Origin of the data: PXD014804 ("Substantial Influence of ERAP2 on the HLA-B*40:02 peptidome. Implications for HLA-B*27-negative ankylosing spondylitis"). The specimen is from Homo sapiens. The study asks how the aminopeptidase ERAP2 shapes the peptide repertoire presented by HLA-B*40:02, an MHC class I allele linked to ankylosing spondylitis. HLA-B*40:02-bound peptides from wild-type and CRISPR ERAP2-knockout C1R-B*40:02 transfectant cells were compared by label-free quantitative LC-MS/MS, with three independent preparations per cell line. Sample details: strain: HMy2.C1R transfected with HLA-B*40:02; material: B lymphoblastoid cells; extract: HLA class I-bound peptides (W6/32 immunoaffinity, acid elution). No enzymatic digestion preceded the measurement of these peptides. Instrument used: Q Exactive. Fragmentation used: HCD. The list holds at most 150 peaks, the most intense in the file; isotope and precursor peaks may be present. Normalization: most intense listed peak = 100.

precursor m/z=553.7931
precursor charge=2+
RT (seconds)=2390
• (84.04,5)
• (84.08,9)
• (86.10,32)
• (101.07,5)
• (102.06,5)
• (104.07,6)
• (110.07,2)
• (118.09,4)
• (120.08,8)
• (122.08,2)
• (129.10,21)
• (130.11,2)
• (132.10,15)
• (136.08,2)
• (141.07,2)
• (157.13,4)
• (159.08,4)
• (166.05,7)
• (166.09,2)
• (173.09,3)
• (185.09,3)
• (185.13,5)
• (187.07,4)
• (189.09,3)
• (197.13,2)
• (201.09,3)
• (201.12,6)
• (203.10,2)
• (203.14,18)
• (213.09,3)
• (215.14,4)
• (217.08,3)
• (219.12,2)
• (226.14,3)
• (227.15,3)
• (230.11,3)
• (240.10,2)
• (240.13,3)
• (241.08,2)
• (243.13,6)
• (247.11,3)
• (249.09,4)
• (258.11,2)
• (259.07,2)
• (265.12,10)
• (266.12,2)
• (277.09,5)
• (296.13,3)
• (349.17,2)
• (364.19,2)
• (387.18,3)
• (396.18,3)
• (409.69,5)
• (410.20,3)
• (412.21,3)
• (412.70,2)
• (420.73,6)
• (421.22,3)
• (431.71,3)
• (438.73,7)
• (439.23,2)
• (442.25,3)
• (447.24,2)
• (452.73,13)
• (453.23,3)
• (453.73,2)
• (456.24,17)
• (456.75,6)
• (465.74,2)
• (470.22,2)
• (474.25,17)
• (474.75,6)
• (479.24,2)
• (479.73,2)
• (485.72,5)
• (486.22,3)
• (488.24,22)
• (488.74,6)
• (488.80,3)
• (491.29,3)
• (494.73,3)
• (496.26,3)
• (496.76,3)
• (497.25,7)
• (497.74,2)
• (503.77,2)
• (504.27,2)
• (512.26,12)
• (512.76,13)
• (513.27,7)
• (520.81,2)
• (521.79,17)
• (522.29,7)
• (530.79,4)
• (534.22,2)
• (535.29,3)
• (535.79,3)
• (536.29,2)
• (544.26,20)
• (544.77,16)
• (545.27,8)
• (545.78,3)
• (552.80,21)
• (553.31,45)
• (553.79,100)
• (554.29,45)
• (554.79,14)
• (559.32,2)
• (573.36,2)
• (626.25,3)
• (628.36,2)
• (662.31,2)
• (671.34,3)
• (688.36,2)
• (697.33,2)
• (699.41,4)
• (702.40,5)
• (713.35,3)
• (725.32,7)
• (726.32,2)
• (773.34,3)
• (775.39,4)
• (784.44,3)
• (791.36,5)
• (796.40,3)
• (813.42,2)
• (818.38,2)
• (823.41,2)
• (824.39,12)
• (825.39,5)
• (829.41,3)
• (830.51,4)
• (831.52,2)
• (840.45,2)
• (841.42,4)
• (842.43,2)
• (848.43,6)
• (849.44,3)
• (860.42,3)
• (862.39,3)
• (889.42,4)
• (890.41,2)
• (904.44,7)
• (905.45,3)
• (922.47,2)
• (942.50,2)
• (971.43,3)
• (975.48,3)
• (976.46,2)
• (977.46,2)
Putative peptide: M[Oxidation]EKEKELAL
P(correct): 0.99
Modified residues: oxidation on M1 | Chemical formula: C47H83N11O17S | Calculated mass: 1105.5689 Da | Precursor mass error: +2.5 ppm | Bond coverage: 7 of 8 | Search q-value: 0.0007 | Organism: Homo sapiens
Peaks accounted for:
- precursor++, 553.79
- imm L/I, 86.10
- b8++, 488.24
- y2+, 203.14
- precursor-CH4SO++, 521.79
- y1+, 132.10
- b7++, 452.73
- imm K-NH3, 84.08
- b7+, 904.44
- precursor-CH4SO++ M+1, 522.29
- b2+, 277.09
- imm E-H2O, 84.04
- y2-H2O+, 185.13
- b6+, 791.36
- imm E, 102.06
- y6+, 702.40
- a2+, 249.09
- b7++ M+1, 453.23
- b7+ M+1, 905.45
- b2-CH4SO+, 213.09
- b8+, 975.48
- b6-H2O+, 773.34
- b6++, 396.18
- b6-H2O++, 387.18
- b4+, 534.22
- b8-NH3++, 479.73
- b7-CH4SO+, 840.45
- b8-H2O++, 479.24
- y5+, 573.36
- b2-H2O+, 259.07
- b5+, 662.31
- b7++ M+2, 453.73
- b4-CH4SO+, 470.22